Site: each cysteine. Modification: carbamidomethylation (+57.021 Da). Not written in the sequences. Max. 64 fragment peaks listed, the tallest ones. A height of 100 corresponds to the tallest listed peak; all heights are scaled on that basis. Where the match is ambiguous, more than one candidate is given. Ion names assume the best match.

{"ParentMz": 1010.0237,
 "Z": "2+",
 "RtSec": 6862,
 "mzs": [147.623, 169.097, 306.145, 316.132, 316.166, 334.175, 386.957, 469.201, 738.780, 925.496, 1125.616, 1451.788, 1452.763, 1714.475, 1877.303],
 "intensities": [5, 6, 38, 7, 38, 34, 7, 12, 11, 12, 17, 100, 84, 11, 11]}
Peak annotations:
m/z 169.10: b2-H2O
m/z 306.15: int SFA
m/z 316.17: b3-H2O
m/z 334.18: b3
m/z 925.50: y8
m/z 1125.62: y10
m/z 1451.79: y13
Rank 1: VSFAYPTQTVYSQVTTVK [60%]

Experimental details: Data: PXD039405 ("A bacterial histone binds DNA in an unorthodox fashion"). Conditions of this sample: organism: Bdellovibrio bacteriovorus; material: cells; extract: whole cell extract; method: Q Exactive, HCD, 120 min gradient. Digested with trypsin. Fragmentation type: HCD.